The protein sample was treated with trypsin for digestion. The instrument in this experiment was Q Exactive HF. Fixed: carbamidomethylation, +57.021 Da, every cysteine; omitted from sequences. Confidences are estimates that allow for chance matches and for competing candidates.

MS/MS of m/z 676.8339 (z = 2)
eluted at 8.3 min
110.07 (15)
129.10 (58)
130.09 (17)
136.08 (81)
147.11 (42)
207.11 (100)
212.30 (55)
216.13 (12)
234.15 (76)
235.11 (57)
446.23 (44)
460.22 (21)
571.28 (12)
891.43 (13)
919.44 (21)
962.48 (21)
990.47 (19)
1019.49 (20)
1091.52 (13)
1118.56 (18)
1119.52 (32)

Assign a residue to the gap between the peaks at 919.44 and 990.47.
The residue matching the gap of 71.03 is alanine (A), residue mass 71.04.

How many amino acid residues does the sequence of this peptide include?
The peptide is 11 residues long.

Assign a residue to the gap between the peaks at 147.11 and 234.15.
Delta = 87.04; match: serine (S) (residue mass 87.03).

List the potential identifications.
1. AYVYREHAESK (prob. 99%)

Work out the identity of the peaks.
H immonium at 110.07, y1-H2O at 129.10, y1-NH3 at 130.09, Y immonium at 136.08, y1 at 147.11, a2 at 207.11, y2-H2O at 216.13, y2 at 234.15, b2 at 235.11, b7++ at 460.22, y5 at 571.28, b7 at 919.44, a8 at 962.48, b8 at 990.47, y8 at 1019.49, y9 at 1118.56, b9 at 1119.52

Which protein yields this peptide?
Elongation factor G (HYPDE_35938, N0B5M7, Hyphomicrobium denitrificans), residues 207 to 217.